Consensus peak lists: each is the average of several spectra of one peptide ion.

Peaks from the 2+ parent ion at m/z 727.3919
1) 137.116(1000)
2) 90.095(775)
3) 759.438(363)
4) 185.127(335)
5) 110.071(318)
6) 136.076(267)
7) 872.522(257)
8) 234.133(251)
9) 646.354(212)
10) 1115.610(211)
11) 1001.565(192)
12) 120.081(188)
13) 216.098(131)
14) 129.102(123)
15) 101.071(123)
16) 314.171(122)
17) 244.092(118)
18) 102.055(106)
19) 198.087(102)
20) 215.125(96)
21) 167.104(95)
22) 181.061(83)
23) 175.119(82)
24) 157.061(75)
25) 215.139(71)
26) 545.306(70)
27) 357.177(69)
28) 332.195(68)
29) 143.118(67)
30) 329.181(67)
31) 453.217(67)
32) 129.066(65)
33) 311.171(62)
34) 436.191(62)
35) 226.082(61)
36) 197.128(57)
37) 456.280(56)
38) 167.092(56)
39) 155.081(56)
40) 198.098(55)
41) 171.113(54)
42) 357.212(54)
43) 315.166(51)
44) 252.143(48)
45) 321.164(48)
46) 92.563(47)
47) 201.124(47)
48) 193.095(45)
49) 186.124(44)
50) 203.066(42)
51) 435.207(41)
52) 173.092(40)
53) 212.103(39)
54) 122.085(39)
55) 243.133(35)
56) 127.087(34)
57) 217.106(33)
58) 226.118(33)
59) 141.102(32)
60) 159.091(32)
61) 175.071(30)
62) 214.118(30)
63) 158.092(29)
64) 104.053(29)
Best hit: SDK(+8)NEILTNVFR(+10) (high)
Modifications: a heavy SILAC label on K3 and a heavy SILAC label on R12
Formula: C50[13C]12H102N12[15N]6O21
Theoretical neutral mass: 1452.7692 Da
Matched intensity: 33%
Bonds covered: 9 of 11
Taxon: Escherichia coli
Order not shown by the fragments: S1-D2, N9-V10
Fragment annotation:
1) 137.116(1000) (unassigned)
2) 90.095(775) (unassigned)
3) 759.438(363) (y6)
4) 185.127(335) (y1)
5) 110.071(318) (unassigned)
6) 136.076(267) (unassigned)
7) 872.522(257) (y7)
8) 234.133(251) (unassigned)
9) 646.354(212) (y5)
10) 1115.610(211) (y9)
11) 1001.565(192) (y8)
12) 120.081(188) (imm F)
13) 216.098(131) (unassigned)
14) 129.102(123) (unassigned)
15) 101.071(123) (unassigned)
16) 314.171(122) (unassigned)
17) 244.092(118) (unassigned)
18) 102.055(106) (imm E)
19) 198.087(102) (unassigned)
20) 215.125(96) (unassigned)
21) 167.104(95) (unassigned)
22) 181.061(83) (unassigned)
23) 175.119(82) (unassigned)
24) 157.061(75) (unassigned)
25) 215.139(71) (unassigned)
26) 545.306(70) (y4)
27) 357.177(69) (int. NEI)
28) 332.195(68) (y2)
29) 143.118(67) (unassigned)
30) 329.181(67) (int. LTN)
31) 453.217(67) (b4)
32) 129.066(65) (unassigned)
33) 311.171(62) (int. LTN-18)
34) 436.191(62) (b4-17)
35) 226.082(61) (unassigned)
36) 197.128(57) (unassigned)
37) 456.280(56) (unassigned)
38) 167.092(56) (unassigned)
39) 155.081(56) (unassigned)
40) 198.098(55) (unassigned)
41) 171.113(54) (unassigned)
42) 357.212(54) (unassigned)
43) 315.166(51) (y2-17)
44) 252.143(48) (unassigned)
45) 321.164(48) (b3-18)
46) 92.563(47) (unassigned)
47) 201.124(47) (unassigned)
48) 193.095(45) (unassigned)
49) 186.124(44) (unassigned)
50) 203.066(42) (b2)
51) 435.207(41) (b4-18)
52) 173.092(40) (unassigned)
53) 212.103(39) (unassigned)
54) 122.085(39) (unassigned)
55) 243.133(35) (unassigned)
56) 127.087(34) (unassigned)
57) 217.106(33) (unassigned)
58) 226.118(33) (unassigned)
59) 141.102(32) (unassigned)
60) 159.091(32) (unassigned)
61) 175.071(30) (a2)
62) 214.118(30) (unassigned)
63) 158.092(29) (unassigned)
64) 104.053(29) (unassigned)

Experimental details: The analysed material came from Escherichia coli. Precursors were fragmented using HCD.